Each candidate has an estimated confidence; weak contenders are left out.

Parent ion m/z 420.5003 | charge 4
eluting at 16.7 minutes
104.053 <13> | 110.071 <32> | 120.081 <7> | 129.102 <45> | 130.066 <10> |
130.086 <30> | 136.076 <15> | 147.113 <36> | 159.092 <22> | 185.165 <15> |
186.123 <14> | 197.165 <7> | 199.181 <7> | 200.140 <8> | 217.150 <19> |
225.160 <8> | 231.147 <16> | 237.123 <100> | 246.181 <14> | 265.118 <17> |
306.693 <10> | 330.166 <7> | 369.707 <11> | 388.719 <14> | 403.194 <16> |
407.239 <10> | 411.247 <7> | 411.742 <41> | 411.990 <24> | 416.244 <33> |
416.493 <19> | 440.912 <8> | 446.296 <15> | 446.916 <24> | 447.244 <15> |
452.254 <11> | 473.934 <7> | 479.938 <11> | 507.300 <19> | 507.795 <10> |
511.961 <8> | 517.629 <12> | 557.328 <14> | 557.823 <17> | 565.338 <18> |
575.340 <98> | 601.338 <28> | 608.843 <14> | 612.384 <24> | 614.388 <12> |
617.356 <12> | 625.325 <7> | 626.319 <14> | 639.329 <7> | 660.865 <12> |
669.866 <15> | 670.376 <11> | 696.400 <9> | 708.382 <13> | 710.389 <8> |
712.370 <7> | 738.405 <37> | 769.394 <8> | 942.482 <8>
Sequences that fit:
1. KIVHSTTVRPNWLK, 99%
Modifications: none
Cleavages seen: 10 of 13
Source protein: Peptidase S9B dipeptidylpeptidase IV domain protein (Celly_3205, F0REK7)
Taxon: Cellulophaga lytica
Precursor neutral mass: 1677.972 Da
Residues the ladder does not order: T7-V8, R9-N11
Annotated peaks:
104.053 <13> = none | 110.071 <32> = imm H | 120.081 <7> = none | 129.102 <45> = y_1-H2O | 130.066 <10> = none |
130.086 <30> = y_1-NH3 | 136.076 <15> = none | 147.113 <36> = y_1 | 159.092 <22> = imm W | 185.165 <15> = none |
186.123 <14> = none | 197.165 <7> = none | 199.181 <7> = none | 200.140 <8> = none | 217.150 <19> = none |
225.160 <8> = b_2-NH3 | 231.147 <16> = b_4-NH3^2 | 237.123 <100> = none | 246.181 <14> = none | 265.118 <17> = none |
306.693 <10> = none | 330.166 <7> = none | 369.707 <11> = none | 388.719 <14> = none | 403.194 <16> = none |
407.239 <10> = y_6^2 | 411.247 <7> = none | 411.742 <41> = none | 411.990 <24> = none | 416.244 <33> = precursor-NH3^4 |
416.493 <19> = precursor-NH3^4 iso1 | 440.912 <8> = none | 446.296 <15> = none | 446.916 <24> = y_11^3 | 447.244 <15> = none |
452.254 <11> = none | 473.934 <7> = b_12^3 | 479.938 <11> = y_12^3 | 507.300 <19> = y_8^2 | 507.795 <10> = none |
511.961 <8> = none | 517.629 <12> = y_13^3 | 557.328 <14> = none | 557.823 <17> = y_9^2 | 565.338 <18> = b_5 |
575.340 <98> = none | 601.338 <28> = y_10^2 | 608.843 <14> = b_11-NH3^2 | 612.384 <24> = none | 614.388 <12> = none |
617.356 <12> = b_11^2 | 625.325 <7> = none | 626.319 <14> = none | 639.329 <7> = none | 660.865 <12> = y_11-H2O^2 |
669.866 <15> = y_11^2 | 670.376 <11> = none | 696.400 <9> = none | 708.382 <13> = none | 710.389 <8> = b_12^2 |
712.370 <7> = none | 738.405 <37> = none | 769.394 <8> = none | 942.482 <8> = none

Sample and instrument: Species listed for the study: Cellulophaga lytica and Pseudosulfitobacter pseudonitzschiae. Sample details: material: cells from agar colonies; medium: RMAR agar (1.2% agar). Digest: trypsin. Instrument and fragmentation method: Orbitrap Exploris 480, HCD.